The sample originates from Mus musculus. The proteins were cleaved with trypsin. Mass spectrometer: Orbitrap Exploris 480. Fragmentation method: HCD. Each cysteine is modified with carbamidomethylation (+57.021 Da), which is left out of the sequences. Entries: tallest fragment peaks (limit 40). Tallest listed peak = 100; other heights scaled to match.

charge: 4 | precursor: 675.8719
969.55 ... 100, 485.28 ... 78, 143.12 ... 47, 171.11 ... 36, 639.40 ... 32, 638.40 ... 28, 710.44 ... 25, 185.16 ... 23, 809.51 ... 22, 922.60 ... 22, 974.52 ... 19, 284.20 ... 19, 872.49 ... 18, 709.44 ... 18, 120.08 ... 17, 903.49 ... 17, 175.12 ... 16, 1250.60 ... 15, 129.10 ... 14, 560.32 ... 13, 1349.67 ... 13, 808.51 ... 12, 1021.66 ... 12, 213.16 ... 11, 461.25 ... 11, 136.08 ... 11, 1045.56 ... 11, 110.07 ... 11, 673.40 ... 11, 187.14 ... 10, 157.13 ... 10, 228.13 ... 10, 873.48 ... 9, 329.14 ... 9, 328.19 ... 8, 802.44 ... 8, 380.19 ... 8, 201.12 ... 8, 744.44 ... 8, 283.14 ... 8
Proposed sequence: AVLVDLNGTLHIEDAAVPGAQEALKR, highly likely, 90%
Modifications: none | Chemical formula: C118H198N34O38 | Theoretical neutral mass: 2699.4606 Da | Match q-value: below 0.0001 | Species: Mus musculus | Precursor neutral mass: 2699.458 Da | Order taken from the database: A1-V2, V4-L6, N7-V17, G19-A20, Q21-K25
Fragment annotation:
m/z 175.12: y1
m/z 744.44: y6
m/z 872.49: y8
m/z 969.55: y9
m/z 485.28: y9^2
m/z 1045.56: y20^2
m/z 171.11: b2
m/z 284.20: b3
m/z 143.12: a2
m/z 185.16: VL-CO internal
m/z 213.16: VL internal
m/z 328.19: LVD internal
m/z 329.14: AQE internal
m/z 380.19: HIE internal
m/z 110.07: imm H
Likely co-fragmented peptide: LNEAAAGLNQAATELVQASR, charge 3, m/z 676.36; its peaks: b2 228.13, y4 461.25, y5 560.32, y6 673.40, y7 802.44, y8 903.49